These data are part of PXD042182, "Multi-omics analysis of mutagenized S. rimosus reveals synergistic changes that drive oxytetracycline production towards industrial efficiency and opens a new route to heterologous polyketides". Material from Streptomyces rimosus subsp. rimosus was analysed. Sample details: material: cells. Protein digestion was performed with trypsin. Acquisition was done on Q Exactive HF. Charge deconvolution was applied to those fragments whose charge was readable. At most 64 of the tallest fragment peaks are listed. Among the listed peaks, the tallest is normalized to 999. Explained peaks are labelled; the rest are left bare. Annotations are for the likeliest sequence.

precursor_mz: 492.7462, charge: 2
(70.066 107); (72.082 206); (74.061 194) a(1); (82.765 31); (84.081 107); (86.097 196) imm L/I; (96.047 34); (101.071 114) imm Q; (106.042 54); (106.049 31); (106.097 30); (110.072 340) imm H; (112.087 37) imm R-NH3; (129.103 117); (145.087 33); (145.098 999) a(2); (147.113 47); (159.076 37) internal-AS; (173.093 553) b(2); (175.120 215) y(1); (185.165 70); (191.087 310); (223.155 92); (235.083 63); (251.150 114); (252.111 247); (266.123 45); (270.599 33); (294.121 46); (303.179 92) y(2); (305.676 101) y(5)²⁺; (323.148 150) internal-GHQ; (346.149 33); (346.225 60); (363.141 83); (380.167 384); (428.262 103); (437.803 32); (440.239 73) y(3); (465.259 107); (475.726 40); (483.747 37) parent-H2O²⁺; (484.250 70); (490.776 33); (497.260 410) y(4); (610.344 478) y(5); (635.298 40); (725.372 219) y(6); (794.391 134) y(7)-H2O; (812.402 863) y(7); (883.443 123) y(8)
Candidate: TASDLGHQR
Certainty: 0.99
PTMs: none
Calculated monoisotopic mass: 983.4785 Da
Precursor error: -0.6 ppm
Explained intensity: 66%
Cleavages seen: 8 of 8
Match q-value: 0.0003
Protein: HTH-type transcriptional regulator CdhR (cdhR9, A0ABY3Z817)
Protein positions: 228-236
Taxon: Streptomyces rimosus
Precursor neutral mass: 983.478 Da